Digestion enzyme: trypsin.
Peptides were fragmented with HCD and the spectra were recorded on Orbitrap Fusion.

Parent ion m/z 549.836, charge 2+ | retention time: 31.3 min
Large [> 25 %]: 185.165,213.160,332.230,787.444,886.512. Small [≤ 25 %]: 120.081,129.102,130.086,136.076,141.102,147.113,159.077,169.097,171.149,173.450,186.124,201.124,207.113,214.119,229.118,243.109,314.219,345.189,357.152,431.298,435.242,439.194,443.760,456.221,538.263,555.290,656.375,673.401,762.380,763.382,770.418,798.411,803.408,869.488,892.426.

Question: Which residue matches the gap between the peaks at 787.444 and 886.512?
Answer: A residue mass of 99.068, that of valine (V), matches the observed gap of 99.068.

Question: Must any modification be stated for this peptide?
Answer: Yes - carbamidomethylation on K8.

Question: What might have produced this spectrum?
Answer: LVVNNQVK[Carbamidomethyl]K
Posterior probability: 0.90

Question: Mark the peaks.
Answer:
mz,ion
185.165,a2
886.512,y7
213.160,b2
787.444,y6
332.230,y2
129.102,y1-H2O
456.221,internal VNNQ
147.113,y1
673.401,y5
431.298,y3
357.152,internal NNQ
443.760,y7++
770.418,y6-NH3
186.124,internal VN-CO
130.086,y1-NH3
243.109,internal NQ
869.488,y7-NH3
314.219,y2-H2O
214.119,internal VN
656.375,y5-NH3
435.242,y7-NH3++

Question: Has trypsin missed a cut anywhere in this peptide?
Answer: No, none.

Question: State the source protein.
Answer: 3-oxoacid CoA-transferase, A subunit (ctfA, D5RCS0), residues 64 to 72.

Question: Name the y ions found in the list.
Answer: y1, y2, y3, y5, y6 and y7.